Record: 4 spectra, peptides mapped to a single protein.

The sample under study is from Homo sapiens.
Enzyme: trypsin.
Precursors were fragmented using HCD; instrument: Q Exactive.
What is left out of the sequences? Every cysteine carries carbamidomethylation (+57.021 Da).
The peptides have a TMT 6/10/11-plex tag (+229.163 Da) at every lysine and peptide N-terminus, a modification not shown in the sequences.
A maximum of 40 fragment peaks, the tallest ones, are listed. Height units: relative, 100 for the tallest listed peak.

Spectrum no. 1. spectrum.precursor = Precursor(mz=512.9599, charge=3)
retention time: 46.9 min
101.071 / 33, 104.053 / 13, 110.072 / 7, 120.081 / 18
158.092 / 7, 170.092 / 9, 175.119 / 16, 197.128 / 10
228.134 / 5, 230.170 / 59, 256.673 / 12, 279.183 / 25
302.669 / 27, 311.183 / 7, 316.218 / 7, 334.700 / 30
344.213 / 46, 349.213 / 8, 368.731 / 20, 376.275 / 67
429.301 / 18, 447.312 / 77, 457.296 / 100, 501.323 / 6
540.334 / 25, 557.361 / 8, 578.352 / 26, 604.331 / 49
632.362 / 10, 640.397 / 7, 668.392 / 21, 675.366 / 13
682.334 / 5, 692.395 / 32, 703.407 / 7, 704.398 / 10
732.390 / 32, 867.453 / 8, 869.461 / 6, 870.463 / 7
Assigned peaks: 376.275 is y1, 447.312 is y2, 578.352 is y3, 692.395 is y4, 344.213 is b1, 457.296 is b2, 604.331 is b3, 732.390 is b4, 675.366 is y4-17, 540.334 is b3-64, 668.392 is b4-64, 316.218 is a1, 429.301 is a2, 704.398 is a4, 228.134 is int. LN, 101.071 is Imm-Q, 104.053 is Imm-M, 230.170 is intact tag
Call: NLM[Oxidation]QLNMAK
How sure: 0.99

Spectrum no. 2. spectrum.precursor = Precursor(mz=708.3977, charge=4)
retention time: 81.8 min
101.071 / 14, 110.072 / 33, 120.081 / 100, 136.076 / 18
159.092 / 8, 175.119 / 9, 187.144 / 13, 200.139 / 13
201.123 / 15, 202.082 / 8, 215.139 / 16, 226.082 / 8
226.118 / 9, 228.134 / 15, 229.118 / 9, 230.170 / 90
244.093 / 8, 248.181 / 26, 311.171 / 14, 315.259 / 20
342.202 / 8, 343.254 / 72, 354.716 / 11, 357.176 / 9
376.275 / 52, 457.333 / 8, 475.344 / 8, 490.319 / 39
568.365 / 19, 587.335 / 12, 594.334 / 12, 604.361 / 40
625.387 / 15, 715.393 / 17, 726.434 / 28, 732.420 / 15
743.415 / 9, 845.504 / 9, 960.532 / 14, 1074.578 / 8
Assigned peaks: 376.275 is y1, 490.319 is y2, 604.361 is y3, 732.420 is y4, 845.504 is y5, 343.254 is b1, 568.365 is b3, 625.387 is b4, 726.434 is b5, 960.532 is b7, 1074.578 is b8, 587.335 is y3-17, 715.393 is y4-17, 315.259 is a1, 187.144 is int. LT-28, 200.139 is int. NL-28, 201.123 is int. LD-28, 202.082 is int. SN, 215.139 is int. LT, 226.082 is int. EN-18, 226.118 is int. PQ, 228.134 is int. NL, 229.118 is int. LD, 244.093 is int. EN, 342.202 is int. LLD, 357.176 is int. NLE, 101.071 is Imm-Q, 120.081 is Imm-F, 230.170 is intact tag
Call: IPQGTFSNLENLTLLDLQNNK
How sure: 0.99

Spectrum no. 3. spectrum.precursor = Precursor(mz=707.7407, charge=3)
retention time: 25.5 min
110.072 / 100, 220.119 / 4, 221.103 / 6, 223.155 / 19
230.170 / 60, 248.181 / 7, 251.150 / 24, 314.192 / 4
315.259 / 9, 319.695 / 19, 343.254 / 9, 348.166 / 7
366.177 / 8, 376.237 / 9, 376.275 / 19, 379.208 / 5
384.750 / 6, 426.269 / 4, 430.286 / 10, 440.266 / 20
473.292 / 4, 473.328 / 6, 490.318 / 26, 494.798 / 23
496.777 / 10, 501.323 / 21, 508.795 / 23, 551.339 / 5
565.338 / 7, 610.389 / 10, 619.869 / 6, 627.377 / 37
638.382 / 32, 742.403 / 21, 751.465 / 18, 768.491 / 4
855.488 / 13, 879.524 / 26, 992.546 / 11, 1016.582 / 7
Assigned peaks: 376.275 is y1, 490.318 is y2, 627.377 is y3, 314.192 is y3(2+), 742.403 is y4, 855.488 is y5, 992.546 is y6, 496.777 is y6(2+), 343.254 is b1, 430.286 is b2, 501.323 is b3, 638.382 is b4, 319.695 is b4(2+), 751.465 is b5, 376.237 is b5(2+), 879.524 is b6, 440.266 is b6(2+), 1016.582 is b7, 508.795 is b7(2+), 565.338 is b8(2+), 473.292 is y2-17, 315.259 is a1, 473.328 is a3, 610.389 is a4, 223.155 is int. HL-28, 251.150 is int. HL, 366.177 is int. HLD, 379.208 is int. HLQ, 110.072 is Imm-H, 230.170 is intact tag
Call: ISAHLQHLHLDHNK
How sure: 0.99

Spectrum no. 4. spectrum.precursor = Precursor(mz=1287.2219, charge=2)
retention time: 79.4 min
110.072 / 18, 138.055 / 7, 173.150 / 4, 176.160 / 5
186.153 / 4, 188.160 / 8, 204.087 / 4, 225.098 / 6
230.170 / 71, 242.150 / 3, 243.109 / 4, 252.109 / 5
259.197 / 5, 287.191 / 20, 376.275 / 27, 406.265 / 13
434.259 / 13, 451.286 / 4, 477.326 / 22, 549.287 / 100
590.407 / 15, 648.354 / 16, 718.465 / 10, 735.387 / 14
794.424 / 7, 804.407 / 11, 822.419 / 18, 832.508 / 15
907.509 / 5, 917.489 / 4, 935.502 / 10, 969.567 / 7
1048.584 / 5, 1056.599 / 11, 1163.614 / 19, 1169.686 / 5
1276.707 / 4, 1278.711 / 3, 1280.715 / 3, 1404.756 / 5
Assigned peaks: 376.275 is y1, 477.326 is y2, 590.407 is y3, 718.465 is y4, 832.508 is y5, 969.567 is y6, 1056.599 is y7, 1169.686 is y8, 287.191 is b1, 434.259 is b2, 549.287 is b3, 648.354 is b4, 735.387 is b5, 822.419 is b6, 935.502 is b7, 1048.584 is b8, 1163.614 is b9, 1276.707 is b10, 1404.756 is b11, 1280.715 is y9-17, 804.407 is b6-18, 917.489 is b7-18, 259.197 is a1, 406.265 is a2, 794.424 is a6, 907.509 is a7, 1278.711 is parent-17(2+), 225.098 is int. SH, 242.150 is int. LQ, 243.109 is int. NQ, 252.109 is int. HN, 110.072 is Imm-H, 230.170 is intact tag
Call: GFDVSSILDLQLSHNQLTK
How sure: 0.99

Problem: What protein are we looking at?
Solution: Keratocan (KERA, O60938).

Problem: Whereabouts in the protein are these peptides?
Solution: IPQGTFSNLENLTLLDLQNNK (157-177), NLMQLNMAK (193-201), GFDVSSILDLQLSHNQLTK (258-276), ISAHLQHLHLDHNK (280-293).

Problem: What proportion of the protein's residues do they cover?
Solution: Coverage 18% (63/352 residues).